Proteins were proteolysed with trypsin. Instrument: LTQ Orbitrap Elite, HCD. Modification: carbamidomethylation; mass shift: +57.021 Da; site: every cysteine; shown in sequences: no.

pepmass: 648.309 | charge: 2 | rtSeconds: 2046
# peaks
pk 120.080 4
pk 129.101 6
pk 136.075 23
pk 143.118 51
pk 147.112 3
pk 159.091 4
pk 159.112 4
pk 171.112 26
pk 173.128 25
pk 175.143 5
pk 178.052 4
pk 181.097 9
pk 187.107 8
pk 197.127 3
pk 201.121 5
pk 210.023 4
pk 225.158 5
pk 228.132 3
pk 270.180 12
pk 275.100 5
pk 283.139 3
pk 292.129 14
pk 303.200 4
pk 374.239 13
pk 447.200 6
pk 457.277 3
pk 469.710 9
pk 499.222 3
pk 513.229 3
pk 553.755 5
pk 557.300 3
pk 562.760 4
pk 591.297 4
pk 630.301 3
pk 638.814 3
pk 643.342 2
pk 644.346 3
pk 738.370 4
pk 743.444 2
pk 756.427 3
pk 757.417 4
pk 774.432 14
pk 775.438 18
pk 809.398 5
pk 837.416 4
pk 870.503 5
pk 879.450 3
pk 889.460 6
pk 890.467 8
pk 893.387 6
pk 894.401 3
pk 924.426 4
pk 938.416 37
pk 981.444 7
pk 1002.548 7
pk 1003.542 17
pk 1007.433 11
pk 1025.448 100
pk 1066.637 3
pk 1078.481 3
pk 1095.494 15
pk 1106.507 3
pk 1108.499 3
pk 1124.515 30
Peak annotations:
y1	147.112
y5	591.297
y6	738.370
y7	809.398
y8	924.426
y9	981.444
y10	1095.494
b2	201.121
y1-H2O	129.101
y10-NH3	1078.481
a2	173.128
F immonium	120.080
Ranked matches:
1. SINGDAFSDEIK, fairly high
Elemental formula: C55H86N14O22
Share of listed intensity explained: 14%
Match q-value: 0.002